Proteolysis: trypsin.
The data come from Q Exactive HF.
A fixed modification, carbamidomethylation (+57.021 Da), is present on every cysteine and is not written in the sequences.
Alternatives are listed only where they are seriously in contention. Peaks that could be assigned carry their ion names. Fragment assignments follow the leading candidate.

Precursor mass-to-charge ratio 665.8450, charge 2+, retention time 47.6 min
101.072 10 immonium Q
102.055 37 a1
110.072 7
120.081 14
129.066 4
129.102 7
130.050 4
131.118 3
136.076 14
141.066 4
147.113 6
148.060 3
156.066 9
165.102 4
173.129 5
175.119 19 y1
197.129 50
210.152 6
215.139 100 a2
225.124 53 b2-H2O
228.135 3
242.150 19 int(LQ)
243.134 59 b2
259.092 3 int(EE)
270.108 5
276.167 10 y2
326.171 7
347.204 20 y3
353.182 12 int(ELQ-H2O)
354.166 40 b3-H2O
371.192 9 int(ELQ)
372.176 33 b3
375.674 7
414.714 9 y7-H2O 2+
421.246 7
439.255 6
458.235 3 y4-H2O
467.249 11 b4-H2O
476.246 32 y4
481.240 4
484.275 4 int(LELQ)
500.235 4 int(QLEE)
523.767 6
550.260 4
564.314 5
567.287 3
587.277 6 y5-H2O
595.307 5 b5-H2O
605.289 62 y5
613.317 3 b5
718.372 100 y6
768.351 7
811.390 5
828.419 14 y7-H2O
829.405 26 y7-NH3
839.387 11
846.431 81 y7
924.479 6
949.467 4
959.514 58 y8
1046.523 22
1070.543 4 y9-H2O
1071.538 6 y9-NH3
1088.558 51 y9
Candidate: ELELQLEEATR (confidence 0.99)
Chemical formula: C56H95N15O22
Backbone bonds with an ion: 9 of 10
Order not fixed by the main ion series: E1-L2